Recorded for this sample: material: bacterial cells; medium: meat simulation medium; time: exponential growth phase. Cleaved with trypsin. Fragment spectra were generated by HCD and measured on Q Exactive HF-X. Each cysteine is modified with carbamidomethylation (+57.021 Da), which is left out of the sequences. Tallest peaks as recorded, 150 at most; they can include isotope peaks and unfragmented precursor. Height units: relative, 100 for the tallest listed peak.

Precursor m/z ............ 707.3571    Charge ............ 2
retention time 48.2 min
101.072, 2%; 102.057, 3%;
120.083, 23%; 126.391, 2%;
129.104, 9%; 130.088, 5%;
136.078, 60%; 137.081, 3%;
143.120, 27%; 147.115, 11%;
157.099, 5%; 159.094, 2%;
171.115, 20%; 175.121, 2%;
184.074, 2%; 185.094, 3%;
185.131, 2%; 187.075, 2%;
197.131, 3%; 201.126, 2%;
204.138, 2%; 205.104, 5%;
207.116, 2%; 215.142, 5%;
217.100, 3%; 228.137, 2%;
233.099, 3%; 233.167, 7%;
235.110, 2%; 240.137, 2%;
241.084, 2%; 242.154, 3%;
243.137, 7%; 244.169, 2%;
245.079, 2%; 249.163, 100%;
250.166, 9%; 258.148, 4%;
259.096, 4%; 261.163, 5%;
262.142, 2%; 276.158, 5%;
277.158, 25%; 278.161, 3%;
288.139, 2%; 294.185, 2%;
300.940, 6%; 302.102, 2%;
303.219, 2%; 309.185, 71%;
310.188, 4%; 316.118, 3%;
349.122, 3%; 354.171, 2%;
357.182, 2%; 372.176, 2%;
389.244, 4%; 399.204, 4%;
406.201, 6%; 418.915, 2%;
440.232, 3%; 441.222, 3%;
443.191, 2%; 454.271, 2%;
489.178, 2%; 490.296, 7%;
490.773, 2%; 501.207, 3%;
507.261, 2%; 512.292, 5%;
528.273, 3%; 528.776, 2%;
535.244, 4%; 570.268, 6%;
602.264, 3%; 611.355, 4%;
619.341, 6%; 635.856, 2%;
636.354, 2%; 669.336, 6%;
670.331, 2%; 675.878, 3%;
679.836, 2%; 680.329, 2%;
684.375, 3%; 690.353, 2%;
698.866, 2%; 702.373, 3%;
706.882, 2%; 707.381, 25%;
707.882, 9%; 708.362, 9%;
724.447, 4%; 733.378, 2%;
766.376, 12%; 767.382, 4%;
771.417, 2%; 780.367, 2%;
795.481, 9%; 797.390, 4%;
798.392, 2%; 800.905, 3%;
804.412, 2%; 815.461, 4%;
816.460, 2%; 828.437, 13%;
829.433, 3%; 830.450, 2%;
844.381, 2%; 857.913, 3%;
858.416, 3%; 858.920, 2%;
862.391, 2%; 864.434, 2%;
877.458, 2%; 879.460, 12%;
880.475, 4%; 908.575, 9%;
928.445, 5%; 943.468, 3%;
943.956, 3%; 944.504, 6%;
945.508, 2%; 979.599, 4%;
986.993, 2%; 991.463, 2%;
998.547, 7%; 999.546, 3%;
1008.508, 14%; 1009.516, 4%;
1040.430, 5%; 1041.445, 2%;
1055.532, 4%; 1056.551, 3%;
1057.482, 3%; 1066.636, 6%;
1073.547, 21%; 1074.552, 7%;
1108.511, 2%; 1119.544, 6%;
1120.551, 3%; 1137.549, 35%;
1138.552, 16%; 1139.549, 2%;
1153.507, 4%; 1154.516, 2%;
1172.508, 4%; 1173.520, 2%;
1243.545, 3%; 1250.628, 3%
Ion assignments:
* 249.16 = a2
* 136.08 = immonium Y
* 1137.55 = y9
* 277.16 = b2
* 1073.55 = y9-CH4SO
* 1138.55 = y9 M+1
* 1008.51 = y8
* 879.46 = y7
* 766.38 = y6
* 147.12 = y1
* 250.17 = a2 M+1
* 129.10 = y1-H2O
* 1074.55 = b9-CH4SO
* 490.30 = y4
* 243.14 = internal IE
* 619.34 = y5
* 406.20 = b3
* 944.50 = y8-CH4SO
* 1119.54 = y9-H2O
* 276.16 = y2
* 215.14 = internal TL
* 130.09 = y1-NH3
* 1009.52 = y8 M+1
* 767.38 = y6 M+1
* 389.24 = y3
* 258.15 = y2-H2O
* 815.46 = y7-CH4SO
* 259.10 = internal EE
* 535.24 = b4
* 137.08 = immonium Y M+1
* 102.06 = immonium E
* 1250.63 = y10
* 702.37 = y6-CH4SO
* 440.23 = y7²⁺
* 278.16 = b2 M+1
* 1120.55 = y9-H2O M+1
* 197.13 = internal TL-H2O
* 241.08 = internal EE-H2O
* 816.46 = y7-CH4SO M+1
* 945.51 = y8-CH4SO M+1
* 1139.55 = y9 M+2
* 991.46 = y8-NH3
Top hit: YIEELM[Oxidation]ETLEK
Confidence: very high, 99%
Monoisotopic mass: 1412.6745 Da
Error: +17.8 ppm
Intensity explained: 47%
Backbone bonds with an ion: 10 of 10
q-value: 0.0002
Source protein: Thioredoxin reductase (trxB, A0AAW9K8Y7)
Taxon: Carnobacterium maltaromaticum
Order not shown by the fragments: none
Likely interfering peptide: GSGM[Oxidation]SALALVLHDK (2+, m/z 707.88): y2 262.14, b4 349.12, y3 399.20, y4 512.29, y5 611.36, y6 724.45, y7 795.48, y10 1066.64